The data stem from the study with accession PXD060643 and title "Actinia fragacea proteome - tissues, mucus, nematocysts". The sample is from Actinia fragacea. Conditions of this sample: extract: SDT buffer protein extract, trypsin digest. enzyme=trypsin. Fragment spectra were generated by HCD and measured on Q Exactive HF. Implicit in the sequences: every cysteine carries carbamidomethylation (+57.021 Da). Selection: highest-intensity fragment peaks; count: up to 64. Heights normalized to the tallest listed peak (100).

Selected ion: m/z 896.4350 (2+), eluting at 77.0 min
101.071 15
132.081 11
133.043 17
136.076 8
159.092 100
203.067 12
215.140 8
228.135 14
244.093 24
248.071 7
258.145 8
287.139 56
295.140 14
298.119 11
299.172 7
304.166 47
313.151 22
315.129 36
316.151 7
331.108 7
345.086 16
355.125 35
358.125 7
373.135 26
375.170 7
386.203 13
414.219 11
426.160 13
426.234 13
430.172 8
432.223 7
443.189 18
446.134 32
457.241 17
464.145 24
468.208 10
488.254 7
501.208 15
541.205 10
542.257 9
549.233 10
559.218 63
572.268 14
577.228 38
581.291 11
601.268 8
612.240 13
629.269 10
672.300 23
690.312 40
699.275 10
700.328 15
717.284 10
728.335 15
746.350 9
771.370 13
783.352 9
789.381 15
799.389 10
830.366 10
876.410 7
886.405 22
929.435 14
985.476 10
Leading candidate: DSCTLLVSAVQADQWV (high, 99%)
Formula: C77H122N20O27S
Monoisotopic mass: 1790.8509 Da
Precursor error: +2.5 ppm
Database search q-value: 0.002
Protein match: Aminopeptidase (LOC116307796, A0A6P8J852)
Position in protein: 561-576
Precursor neutral mass: 1790.855 Da
Termini: one end was not made by the enzyme
Order not fixed by the main ion series: D1-S2, C3-T4, A9-V10, Q11-D13, W15-V16
Peak assignments: 101.07 imm Q; 133.04 imm C(cam); 159.09 imm W; 203.07 b2; 215.14 internal TL; 228.14 internal VQ; 244.09 internal DQ; 248.07 internal SC; 258.15 internal VSA; 299.17 internal AVQ; 304.17 y2; 315.13 internal QAD; 345.09 b3-H2O; 375.17 internal CTL; 386.20 internal SAVQ; 430.17 internal DQW; 432.22 y3; 443.19 internal QADQ; 446.13 b4-H2O; 464.15 b4; 488.25 internal CTLL; 501.21 internal ADQW; 549.23 a5; 559.22 b5-H2O; 577.23 b5; 672.30 b6-H2O; 690.31 b6; 728.34 y6-H2O; 746.35 y6; 771.37 b7-H2O; 789.38 b7; 876.41 b8; 929.44 b9-H2O; 985.48 y9-H2O